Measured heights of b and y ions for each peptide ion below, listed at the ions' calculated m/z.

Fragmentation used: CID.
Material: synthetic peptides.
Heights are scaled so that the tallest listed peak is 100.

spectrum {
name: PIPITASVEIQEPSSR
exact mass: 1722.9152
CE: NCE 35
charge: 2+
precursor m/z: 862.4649
| Ion m/z | Abundance | ion |
| --- | --- | --- |
| 421.281 | 2 | b4 |
| 446.236 | 20 | y4 |
| 522.329 | 2 | b5 |
| 575.278 | 16 | y5 |
| 593.366 | 3 | b6 |
| 652.328 | 2 | y12++ |
| 680.398 | 4 | b7 |
| 703.337 | 14 | y6 |
| 757.396 | 100 | y14++ |
| 779.466 | 5 | b8 |
| 813.938 | 3 | y15++ |
| 816.421 | 12 | y7 |
| 908.509 | 4 | b9 |
| 945.464 | 27 | y8 |
| 1021.593 | 6 | b10 |
| 1044.532 | 9 | y9 |
| 1131.564 | 16 | y10 |
| 1149.651 | 9 | b11 |
| 1202.601 | 9 | y11 |
| 1278.694 | 12 | b12 |
| 1303.649 | 10 | y12 |
| 1416.733 | 1 | y13 |
| 1513.786 | 13 | y14 |
}

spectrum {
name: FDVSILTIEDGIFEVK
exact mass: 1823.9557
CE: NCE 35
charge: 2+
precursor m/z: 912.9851
| Ion m/z | Abundance | ion |
| --- | --- | --- |
| 263.103 | 1 | b2 |
| 362.171 | 4 | b3 |
| 375.224 | 8 | y3 |
| 449.203 | 3 | b4 |
| 522.292 | 29 | y4 |
| 562.287 | 11 | b5 |
| 632.345 | 3 | y11++ |
| 635.376 | 13 | y5 |
| 675.371 | 15 | b6 |
| 688.887 | 3 | y12++ |
| 692.398 | 26 | y6 |
| 732.403 | 4 | y13++ |
| 776.419 | 35 | b7 |
| 781.937 | 5 | y14++ |
| 807.425 | 39 | y7 |
| 839.451 | 7 | y15++ |
| 889.503 | 23 | b8 |
| 936.467 | 100 | y8 |
| 1018.546 | 11 | b9 |
| 1049.551 | 44 | y9 |
| 1133.573 | 17 | b10 |
| 1150.599 | 73 | y10 |
| 1190.594 | 25 | b11 |
| 1263.683 | 68 | y11 |
| 1303.678 | 18 | b12 |
| 1376.767 | 7 | y12 |
| 1450.746 | 10 | b13 |
| 1463.799 | 9 | y13 |
| 1562.868 | 5 | y14 |
| 1579.789 | 11 | b14 |
| 1677.895 | 3 | y15 |
| 1678.857 | 14 | b15 |
}

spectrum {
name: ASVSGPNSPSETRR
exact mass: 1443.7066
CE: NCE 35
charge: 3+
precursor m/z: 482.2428
| Ion m/z | Abundance | ion |
| --- | --- | --- |
| 159.076 | 4 | b2 |
| 258.145 | 3 | b3 |
| 345.177 | 9 | b4 |
| 402.198 | 3 | b5 |
| 522.265 | 37 | y9++ |
| 550.776 | 45 | y10++ |
| 594.292 | 100 | y11++ |
| 643.826 | 66 | y12++ |
| 687.342 | 7 | y13++ |
}

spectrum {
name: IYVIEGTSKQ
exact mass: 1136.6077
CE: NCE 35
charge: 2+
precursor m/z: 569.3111
| Ion m/z | Abundance | ion |
| --- | --- | --- |
| 275.171 | 3 | y2 |
| 277.155 | 29 | b2 |
| 362.203 | 6 | y3 |
| 376.223 | 20 | b3 |
| 431.237 | 2 | y8++ |
| 463.251 | 5 | y4 |
| 489.307 | 10 | b4 |
| 496.277 | 11 | b9++ |
| 512.769 | 4 | y9++ |
| 520.273 | 32 | y5 |
| 618.350 | 17 | b5 |
| 649.315 | 25 | y6 |
| 675.371 | 4 | b6 |
| 762.399 | 37 | y7 |
| 776.419 | 8 | b7 |
| 861.468 | 55 | y8 |
| 863.451 | 13 | b8 |
| 991.546 | 100 | b9 |
| 1024.531 | 3 | y9 |
}

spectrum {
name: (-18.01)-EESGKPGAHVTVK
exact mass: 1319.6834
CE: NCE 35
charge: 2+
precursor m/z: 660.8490
| Ion m/z | Abundance | ion |
| --- | --- | --- |
| 246.181 | 3 | y2 |
| 328.114 | 1 | b3 |
| 347.229 | 8 | y3 |
| 385.135 | 1 | b4 |
| 404.737 | 2 | y8++ |
| 438.204 | 8 | b9++ |
| 446.297 | 5 | y4 |
| 468.785 | 3 | y9++ |
| 497.296 | 1 | y10++ |
| 513.230 | 5 | b5 |
| 538.262 | 10 | b11++ |
| 540.812 | 14 | y11++ |
| 583.356 | 8 | y5 |
| 587.796 | 5 | b12++ |
| 610.283 | 3 | b6 |
| 711.415 | 7 | y7 |
| 738.342 | 3 | b8 |
| 808.468 | 100 | y8 |
| 875.401 | 8 | b9 |
| 974.469 | 17 | b10 |
| 1075.517 | 8 | b11 |
| 1174.585 | 15 | b12 |
}

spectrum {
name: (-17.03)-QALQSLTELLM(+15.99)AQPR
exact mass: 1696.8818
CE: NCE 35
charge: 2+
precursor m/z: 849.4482
| Ion m/z | Abundance | ion |
| --- | --- | --- |
| 272.172 | 65 | y2 |
| 296.160 | 2 | b3 |
| 400.230 | 44 | y3 |
| 424.219 | 10 | b4 |
| 471.267 | 36 | y4 |
| 511.251 | 5 | b5 |
| 618.303 | 71 | y5 |
| 624.335 | 8 | b6 |
| 701.872 | 7 | y12++ |
| 725.383 | 11 | b7 |
| 731.387 | 39 | y6 |
| 758.414 | 4 | y13++ |
| 793.932 | 2 | y14++ |
| 854.425 | 4 | b8 |
| 967.509 | 49 | b9 |
| 973.514 | 18 | y8 |
| 1074.561 | 44 | y9 |
| 1080.594 | 62 | b10 |
| 1187.645 | 5 | y10 |
| 1227.629 | 51 | b11 |
| 1274.677 | 8 | y11 |
| 1298.666 | 100 | b12 |
| 1426.725 | 47 | b13 |
| 1523.777 | 1 | b14 |
}

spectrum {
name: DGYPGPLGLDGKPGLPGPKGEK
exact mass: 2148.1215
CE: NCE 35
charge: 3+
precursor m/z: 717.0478
| Ion m/z | Abundance | ion |
| --- | --- | --- |
| 336.119 | 3 | b3 |
| 490.193 | 1 | b5 |
| 582.840 | 3 | y12++ |
| 640.354 | 2 | y13++ |
| 696.896 | 2 | y14++ |
| 700.330 | 2 | b7 |
| 830.475 | 4 | y17++ |
| 858.986 | 6 | y18++ |
| 907.512 | 100 | y19++ |
| 908.983 | 4 | b19++ |
| 979.557 | 1 | y10 |
| 985.463 | 1 | b10 |
| 989.044 | 2 | y20++ |
}

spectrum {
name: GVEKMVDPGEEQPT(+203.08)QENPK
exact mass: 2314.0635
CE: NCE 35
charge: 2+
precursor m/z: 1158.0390
| Ion m/z | Abundance | ion |
| --- | --- | --- |
| 414.235 | 2 | b4 |
| 545.275 | 5 | b5 |
| 644.344 | 8 | b6 |
| 759.371 | 100 | b7 |
| 913.445 | 3 | b9 |
| 914.917 | 3 | b15++ |
| 1015.473 | 3 | y16++ |
| 1016.490 | 6 | y7 |
| 1042.487 | 4 | b10 |
| 1144.548 | 1 | y8 |
| 1171.530 | 3 | b11 |
| 1273.591 | 2 | y9 |
| 1299.589 | 6 | b12 |
| 1459.655 | 2 | y11 |
| 1556.708 | 91 | y12 |
| 1671.734 | 6 | y13 |
| 1770.803 | 2 | y14 |
| 1901.843 | 1 | y15 |
}

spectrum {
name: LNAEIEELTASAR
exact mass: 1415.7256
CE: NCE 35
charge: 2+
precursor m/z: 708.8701
| Ion m/z | Abundance | ion |
| --- | --- | --- |
| 228.134 | 8 | b2 |
| 246.156 | 6 | y2 |
| 299.171 | 9 | b3 |
| 333.188 | 32 | y3 |
| 404.225 | 45 | y4 |
| 428.214 | 22 | b4 |
| 495.267 | 1 | y9++ |
| 505.273 | 64 | y5 |
| 541.298 | 26 | b5 |
| 595.307 | 4 | y11++ |
| 618.357 | 27 | y6 |
| 652.328 | 6 | y12++ |
| 670.341 | 15 | b6 |
| 747.400 | 37 | y7 |
| 799.383 | 12 | b7 |
| 876.442 | 100 | y8 |
| 912.467 | 25 | b8 |
| 989.526 | 61 | y9 |
| 1013.515 | 15 | b9 |
| 1084.552 | 18 | b10 |
| 1118.569 | 23 | y10 |
| 1171.584 | 11 | b11 |
| 1189.606 | 29 | y11 |
| 1242.621 | 2 | b12 |
| 1303.649 | 1 | y12 |
}